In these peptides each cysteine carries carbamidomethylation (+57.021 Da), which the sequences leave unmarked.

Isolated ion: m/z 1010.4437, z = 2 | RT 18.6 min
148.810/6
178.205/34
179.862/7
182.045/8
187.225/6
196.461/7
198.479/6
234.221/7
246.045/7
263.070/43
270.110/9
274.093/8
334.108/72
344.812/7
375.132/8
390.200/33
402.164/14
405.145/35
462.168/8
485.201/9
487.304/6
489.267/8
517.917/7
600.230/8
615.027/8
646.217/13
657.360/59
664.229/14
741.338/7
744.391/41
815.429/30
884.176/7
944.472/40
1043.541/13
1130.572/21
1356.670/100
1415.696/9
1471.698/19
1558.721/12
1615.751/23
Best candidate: DM(ox)AAGSDPESVEASPAVNEK (prob. 99%)
Formula: C81H130N22O36S
Precursor error: -0.5 ppm
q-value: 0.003
Source protein: Histone-lysine N-methyltransferase SETD5 (SETD5, Q9C0A6)
Species: Homo sapiens
Observed mass: 2018.873 Da
Fragment annotation:
- y13, 1356.670
- b3, 334.108
- y6, 657.360
- b2, 263.070
- y7, 744.391
- y9, 944.472
- b4, 405.145
- y3, 390.200
- y8, 815.429
- y16, 1615.751
- y11, 1130.572
- y14, 1471.698
- b7, 664.229
- y10, 1043.541
- b7-H2O, 646.217
- y15, 1558.721
- b3-CH4SO, 270.110
- b6-CH4SO, 485.201
- b5, 462.168
- b7-CH4SO, 600.230
- y4, 489.267

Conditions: This one is from Homo sapiens. Conditions of this sample: material: cells; genotype: overexpression of Flag-tagged SETD5 and OGT; treatment: Thiamet-G (OGA inhibitor); extract: anti-FLAG immunoprecipitation, SETD5 gel band in-gel tryptic digest. The digest was prepared with trypsin. Data were collected with HCD fragmentation on Orbitrap Fusion Lumos.